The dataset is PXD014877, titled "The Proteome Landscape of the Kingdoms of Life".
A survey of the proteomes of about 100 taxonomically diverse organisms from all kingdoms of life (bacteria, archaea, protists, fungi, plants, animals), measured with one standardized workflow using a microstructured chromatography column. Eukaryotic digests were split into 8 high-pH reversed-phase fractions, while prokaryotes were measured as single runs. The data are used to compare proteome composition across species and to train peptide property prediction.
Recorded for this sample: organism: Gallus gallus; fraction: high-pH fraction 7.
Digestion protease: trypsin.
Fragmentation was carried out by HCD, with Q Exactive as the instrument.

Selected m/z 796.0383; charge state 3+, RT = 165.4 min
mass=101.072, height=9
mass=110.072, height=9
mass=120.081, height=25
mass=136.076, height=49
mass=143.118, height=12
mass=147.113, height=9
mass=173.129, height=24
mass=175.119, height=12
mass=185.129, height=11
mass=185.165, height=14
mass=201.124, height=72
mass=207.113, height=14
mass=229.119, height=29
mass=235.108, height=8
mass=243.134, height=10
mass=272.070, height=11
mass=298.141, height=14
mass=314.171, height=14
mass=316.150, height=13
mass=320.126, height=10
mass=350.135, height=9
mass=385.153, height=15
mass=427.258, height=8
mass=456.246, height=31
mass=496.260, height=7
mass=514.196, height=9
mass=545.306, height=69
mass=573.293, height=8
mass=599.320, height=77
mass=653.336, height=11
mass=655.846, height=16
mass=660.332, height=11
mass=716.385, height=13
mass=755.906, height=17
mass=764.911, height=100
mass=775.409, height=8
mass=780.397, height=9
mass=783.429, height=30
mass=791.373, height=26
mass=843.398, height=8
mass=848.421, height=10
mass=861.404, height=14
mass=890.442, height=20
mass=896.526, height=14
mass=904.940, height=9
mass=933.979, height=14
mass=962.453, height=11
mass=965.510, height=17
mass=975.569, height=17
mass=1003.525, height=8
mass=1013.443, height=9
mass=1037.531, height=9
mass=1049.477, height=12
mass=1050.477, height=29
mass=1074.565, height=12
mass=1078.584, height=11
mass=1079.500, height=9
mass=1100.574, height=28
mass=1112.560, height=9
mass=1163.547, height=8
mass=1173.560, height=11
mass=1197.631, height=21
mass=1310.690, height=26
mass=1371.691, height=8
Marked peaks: immonium H 110.07, immonium F 120.08, immonium Y 136.08, y_1 175.12, a_2 201.12, b_2 229.12, b_3-H2O 298.14, b_3 316.15, SFD internal 350.14, y_4 573.29, y_11++ 655.85, y_6 783.43, y_7 896.53, y_15++ 904.94, y_16++ 962.45, y_18++ 1079.50, y_11 1310.69
Potential peptides:
  DLSFDSYM[+15.9949]TPTTDLPLGH[+57.0215]FR	0.70